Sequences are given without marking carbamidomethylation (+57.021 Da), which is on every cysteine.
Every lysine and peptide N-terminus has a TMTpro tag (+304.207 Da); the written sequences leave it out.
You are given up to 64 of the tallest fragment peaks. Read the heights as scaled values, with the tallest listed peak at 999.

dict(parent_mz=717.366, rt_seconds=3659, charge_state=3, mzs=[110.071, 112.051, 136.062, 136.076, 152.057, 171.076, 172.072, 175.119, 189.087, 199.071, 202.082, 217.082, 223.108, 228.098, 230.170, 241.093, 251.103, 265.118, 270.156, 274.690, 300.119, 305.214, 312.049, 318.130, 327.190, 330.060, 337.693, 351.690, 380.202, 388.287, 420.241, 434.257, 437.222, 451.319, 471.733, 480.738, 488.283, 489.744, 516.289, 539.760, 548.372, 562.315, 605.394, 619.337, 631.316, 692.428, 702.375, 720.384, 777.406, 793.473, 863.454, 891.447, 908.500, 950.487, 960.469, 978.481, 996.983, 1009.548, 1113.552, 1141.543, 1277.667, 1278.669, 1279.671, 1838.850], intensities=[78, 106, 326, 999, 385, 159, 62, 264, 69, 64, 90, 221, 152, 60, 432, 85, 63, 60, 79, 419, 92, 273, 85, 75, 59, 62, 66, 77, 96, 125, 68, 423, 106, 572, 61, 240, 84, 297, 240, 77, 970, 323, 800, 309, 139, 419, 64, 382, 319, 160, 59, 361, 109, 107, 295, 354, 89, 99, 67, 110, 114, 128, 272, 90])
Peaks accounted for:
136.076 → imm. Y
171.076 → int TS-H2O
172.072 → int GN
189.087 → int TS
199.071 → int TD-H2O
202.082 → int NS
217.082 → int TD
223.108 → int SY-CO
251.103 → int SY
265.118 → int YT
274.690 → y2++
300.119 → int TDT-H2O
305.214 → cleaved tag
318.130 → int TDT
434.257 → b1
451.319 → y1
548.372 → y2
562.315 → b2
605.394 → y3
619.337 → b3
692.428 → y4
702.375 → b4-H2O
720.384 → b4
777.406 → b5
793.473 → y5
863.454 → a6
891.447 → b6
908.500 → y6
950.487 → a7
960.469 → b7-H2O
978.481 → b7
1009.548 → y7
1113.552 → a8
1141.543 → b8
Candidates, best first:
- EQGTGNSYTDTSGPK	high
Formula: C78[13C]14H146N20[15N]4O34
Backbone bonds with an ion: 14 of 14
Protein: AF4/FMR2 family member 4 (AFF4, Q9UHB7)
Residues whose order the peaks leave open: none

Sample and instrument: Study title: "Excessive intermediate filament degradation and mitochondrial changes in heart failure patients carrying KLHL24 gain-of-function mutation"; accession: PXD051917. Sample origin: Homo sapiens. Cleavage enzyme: trypsin. The fragmentation method was HCD, and the measurements were made on Orbitrap Exploris 480.